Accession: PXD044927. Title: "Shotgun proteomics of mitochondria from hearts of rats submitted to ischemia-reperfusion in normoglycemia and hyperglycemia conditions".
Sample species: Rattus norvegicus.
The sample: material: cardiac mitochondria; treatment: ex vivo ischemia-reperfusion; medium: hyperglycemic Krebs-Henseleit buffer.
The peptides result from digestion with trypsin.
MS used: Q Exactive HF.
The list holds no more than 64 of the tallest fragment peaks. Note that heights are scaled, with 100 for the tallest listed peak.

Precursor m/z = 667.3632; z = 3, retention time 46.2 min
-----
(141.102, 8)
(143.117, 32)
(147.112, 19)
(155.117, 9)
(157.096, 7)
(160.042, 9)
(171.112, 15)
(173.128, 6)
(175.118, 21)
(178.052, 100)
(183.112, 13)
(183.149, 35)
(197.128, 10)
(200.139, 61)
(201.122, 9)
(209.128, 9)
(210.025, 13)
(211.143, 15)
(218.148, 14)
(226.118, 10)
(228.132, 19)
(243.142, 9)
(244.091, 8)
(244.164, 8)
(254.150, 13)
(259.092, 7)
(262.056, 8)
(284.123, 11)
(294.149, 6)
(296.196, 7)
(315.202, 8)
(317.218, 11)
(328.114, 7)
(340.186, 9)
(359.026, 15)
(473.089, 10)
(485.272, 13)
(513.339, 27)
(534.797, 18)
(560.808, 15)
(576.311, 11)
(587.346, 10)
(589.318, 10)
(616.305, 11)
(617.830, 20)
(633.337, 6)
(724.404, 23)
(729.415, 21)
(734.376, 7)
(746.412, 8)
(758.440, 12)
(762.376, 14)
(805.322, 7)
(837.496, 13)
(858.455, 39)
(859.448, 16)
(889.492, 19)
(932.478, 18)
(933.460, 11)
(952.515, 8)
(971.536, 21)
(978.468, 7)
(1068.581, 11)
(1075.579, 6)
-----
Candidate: AVNKYGIGEPLESEPVVAK, probability 0.99
Chemical formula: C90H146N22O29 | Calculated mass: 1999.0626 Da | Precursor mass error: +2.6 ppm | Explained intensity: 41% | Cleavages seen: 12 of 18 | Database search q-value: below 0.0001 | Protein match: Titin (Ttn, A0A8I5ZUN3) | Organism: Rattus norvegicus | Precursor neutral mass: 1999.068 Da | Residues the ladder does not order: A1-V2, N3-Y5, G8-E9, S13-E14, P15-V16
Assignments:
| m/z | ion |
|---|---|
| 143.12 | a2 |
| 147.11 | y1 |
| 171.11 | b2 |
| 200.14 | y2-H2O |
| 201.12 | y2-NH3 |
| 218.15 | y2 |
| 228.13 | internal GIG |
| 284.12 | internal GEP |
| 296.20 | internal PVV |
| 317.22 | y3 |
| 340.19 | internal EPL |
| 513.34 | y5 |
| 534.80 | y10 2+ |
| 576.31 | b5 |
| 616.31 | b6-NH3 |
| 633.34 | b6 |
| 729.42 | y7 |
| 746.41 | b7 |
| 858.46 | y8 |
| 932.48 | b9 |
| 971.54 | y9 |
| 1068.58 | y10 |